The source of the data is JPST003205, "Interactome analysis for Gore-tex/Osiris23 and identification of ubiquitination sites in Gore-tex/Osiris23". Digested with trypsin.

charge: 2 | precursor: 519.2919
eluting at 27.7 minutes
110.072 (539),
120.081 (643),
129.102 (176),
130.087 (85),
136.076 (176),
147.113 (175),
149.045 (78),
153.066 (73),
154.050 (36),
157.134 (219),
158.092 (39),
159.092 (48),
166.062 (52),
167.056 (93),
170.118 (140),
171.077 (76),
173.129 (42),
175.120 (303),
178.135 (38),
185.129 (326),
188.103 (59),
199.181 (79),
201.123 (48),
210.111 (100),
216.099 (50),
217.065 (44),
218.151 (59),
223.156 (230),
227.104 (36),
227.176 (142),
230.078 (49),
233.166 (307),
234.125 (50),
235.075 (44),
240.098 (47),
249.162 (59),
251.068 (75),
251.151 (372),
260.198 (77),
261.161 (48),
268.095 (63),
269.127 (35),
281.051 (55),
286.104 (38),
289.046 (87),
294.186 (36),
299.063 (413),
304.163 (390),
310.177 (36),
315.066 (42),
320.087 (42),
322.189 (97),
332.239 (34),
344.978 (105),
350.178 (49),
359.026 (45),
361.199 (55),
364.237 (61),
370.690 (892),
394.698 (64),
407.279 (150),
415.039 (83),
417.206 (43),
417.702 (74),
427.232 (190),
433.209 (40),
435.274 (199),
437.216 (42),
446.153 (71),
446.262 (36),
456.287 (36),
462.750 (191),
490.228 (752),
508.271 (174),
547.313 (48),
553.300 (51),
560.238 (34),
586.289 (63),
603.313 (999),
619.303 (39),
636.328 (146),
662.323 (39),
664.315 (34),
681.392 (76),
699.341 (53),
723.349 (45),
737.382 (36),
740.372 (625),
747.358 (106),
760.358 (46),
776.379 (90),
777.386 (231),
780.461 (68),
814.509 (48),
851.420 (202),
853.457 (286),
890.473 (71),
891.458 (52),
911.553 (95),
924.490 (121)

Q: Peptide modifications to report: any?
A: No reportable modification.

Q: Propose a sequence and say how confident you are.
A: LALHLGEER (confidence 0.99)

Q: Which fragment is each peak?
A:
imm H: 110.072
a2: 157.134
y1-NH3: 158.092
y1: 175.120
b2: 185.129
LH-CO internal: 223.156
LH internal: 251.151
b6-H2O(2+): 294.186
y2: 304.163
ALH internal: 322.189
LHL internal: 364.237
y6(2+): 370.690
a4: 407.279
y7(2+): 427.232
y3: 433.209
b4: 435.274
HLGE internal: 437.216
y8(2+): 462.750
y4: 490.228
y5-NH3: 586.289
y5: 603.313
y6-NH3: 723.349
y6: 740.372
y7: 853.457
y8: 924.490